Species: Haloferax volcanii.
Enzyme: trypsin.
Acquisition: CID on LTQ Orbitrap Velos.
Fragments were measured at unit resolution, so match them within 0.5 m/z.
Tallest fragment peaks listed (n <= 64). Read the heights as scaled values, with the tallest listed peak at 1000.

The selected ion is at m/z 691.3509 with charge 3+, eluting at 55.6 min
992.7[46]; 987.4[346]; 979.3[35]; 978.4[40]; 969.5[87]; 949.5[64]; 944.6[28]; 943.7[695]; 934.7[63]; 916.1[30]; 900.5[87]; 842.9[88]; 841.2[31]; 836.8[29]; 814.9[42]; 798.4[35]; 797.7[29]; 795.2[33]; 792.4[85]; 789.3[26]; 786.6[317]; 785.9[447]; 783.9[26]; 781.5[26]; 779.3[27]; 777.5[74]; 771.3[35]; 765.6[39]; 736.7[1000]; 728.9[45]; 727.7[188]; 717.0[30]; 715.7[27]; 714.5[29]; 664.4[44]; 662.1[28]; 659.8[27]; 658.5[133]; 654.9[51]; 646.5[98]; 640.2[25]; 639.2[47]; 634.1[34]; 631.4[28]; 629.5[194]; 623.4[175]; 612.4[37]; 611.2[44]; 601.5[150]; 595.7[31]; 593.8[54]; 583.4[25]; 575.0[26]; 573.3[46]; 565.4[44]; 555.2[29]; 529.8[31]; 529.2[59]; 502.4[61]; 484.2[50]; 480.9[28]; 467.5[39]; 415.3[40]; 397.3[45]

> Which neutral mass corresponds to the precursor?
M = (m/z − 1.00728) × 3 = 2071.031 Da.

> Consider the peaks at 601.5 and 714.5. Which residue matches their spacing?
Observed 113.0, residue mass 113.1, matched to leucine or isoleucine (L/I).

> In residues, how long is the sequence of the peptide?
20 residues.

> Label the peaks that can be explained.
736.7: y(14)²⁺ | 785.9: y(15)²⁺ +V | 987.4: y(19)²⁺ | 502.4: b(5) | 601.5: b(6) +V | 714.5: b(7) +I | 792.4: b(16)²⁺ | 727.7: y(14)-H2O²⁺ | 629.5: y(12)²⁺ or y(18)³⁺ | 658.5: b(13)²⁺ or y(19)³⁺ | 842.9: y(16)²⁺ or b(17)²⁺ | 943.7: y(9) or y(18)²⁺

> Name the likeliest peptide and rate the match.
VSSDLVITAENEGNGPTRGR
P(correct): 0.99
Runners-up: none close